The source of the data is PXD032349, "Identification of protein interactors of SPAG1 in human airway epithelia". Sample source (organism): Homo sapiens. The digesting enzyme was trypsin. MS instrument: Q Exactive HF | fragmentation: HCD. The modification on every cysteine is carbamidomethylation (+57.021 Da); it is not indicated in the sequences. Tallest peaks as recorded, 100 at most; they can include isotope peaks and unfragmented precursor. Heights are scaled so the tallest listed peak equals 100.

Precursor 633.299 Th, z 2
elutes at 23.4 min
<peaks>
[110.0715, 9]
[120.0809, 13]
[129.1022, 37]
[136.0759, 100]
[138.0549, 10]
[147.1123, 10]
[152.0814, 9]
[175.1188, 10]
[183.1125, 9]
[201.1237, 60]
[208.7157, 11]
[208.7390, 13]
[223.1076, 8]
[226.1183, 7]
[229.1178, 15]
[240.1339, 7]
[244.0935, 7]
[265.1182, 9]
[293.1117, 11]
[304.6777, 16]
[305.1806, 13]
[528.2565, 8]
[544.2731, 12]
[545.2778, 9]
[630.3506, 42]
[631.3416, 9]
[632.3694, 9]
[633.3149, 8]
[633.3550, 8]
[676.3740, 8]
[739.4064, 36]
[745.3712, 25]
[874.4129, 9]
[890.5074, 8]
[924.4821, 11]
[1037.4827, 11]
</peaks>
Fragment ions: y1-H2O (129.1022), imm(Y) (136.0759), y1 (147.1123), a2 (201.1237), b2 (229.1178), internal-YE-CO (265.1182), internal-YE (293.1117), y6 (630.3506), y7 (745.3712), y8 (874.4129), y9 (1037.4827)
Potential peptides:
1) EVYEDPEVTGK (prob. 99%)
Mods: none | Bonds covered: 5 of 10 | Precursor neutral mass: 1264.583 Da | Residues whose order the peaks leave open: E1-V2, P6-G10